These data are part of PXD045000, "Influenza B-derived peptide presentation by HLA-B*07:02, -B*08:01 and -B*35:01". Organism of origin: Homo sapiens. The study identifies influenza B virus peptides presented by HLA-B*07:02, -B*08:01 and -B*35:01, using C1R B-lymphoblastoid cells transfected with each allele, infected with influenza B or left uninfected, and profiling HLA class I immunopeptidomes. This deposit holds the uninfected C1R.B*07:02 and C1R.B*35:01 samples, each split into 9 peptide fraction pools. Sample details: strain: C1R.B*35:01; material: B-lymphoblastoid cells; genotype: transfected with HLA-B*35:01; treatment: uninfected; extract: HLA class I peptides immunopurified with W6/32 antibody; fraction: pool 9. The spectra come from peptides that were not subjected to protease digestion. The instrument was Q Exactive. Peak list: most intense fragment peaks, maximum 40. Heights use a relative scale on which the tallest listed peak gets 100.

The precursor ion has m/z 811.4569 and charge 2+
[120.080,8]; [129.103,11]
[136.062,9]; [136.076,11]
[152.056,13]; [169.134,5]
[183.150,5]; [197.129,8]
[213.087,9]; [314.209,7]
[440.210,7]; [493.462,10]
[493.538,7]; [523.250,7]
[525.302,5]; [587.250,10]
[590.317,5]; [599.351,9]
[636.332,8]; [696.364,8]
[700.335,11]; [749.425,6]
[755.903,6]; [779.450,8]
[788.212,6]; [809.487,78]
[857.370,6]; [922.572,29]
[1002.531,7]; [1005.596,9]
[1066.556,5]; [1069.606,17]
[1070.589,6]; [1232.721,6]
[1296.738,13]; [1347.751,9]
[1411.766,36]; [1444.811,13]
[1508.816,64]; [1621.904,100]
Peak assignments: 314.209 y_3, 599.351 y_5, 809.487 y_7, 922.572 y_8, 1069.606 y_9, 1296.738 y_12, 1411.766 y_13, 1508.816 y_14, 440.210 b_5, 700.335 b_7, 1444.811 y_14-CH4SO, 636.332 b_7-CH4SO, 749.425 b_8-CH4SO, 183.150 a_2, 779.450 precursor-CH4SO 2+, 1621.904 precursor, 169.134 int PV-CO, 197.129 int PV, 213.087 int PD, 587.250 int PDGGLM(ox)
Candidate: IPDGGLM(ox)LPLREPVV
Match probability: 0.99
Precursor error: +5.1 ppm; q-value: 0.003; Precursor neutral mass: 1620.899 Da; Order taken from the database: P9-L10, R11-E12, P13-V15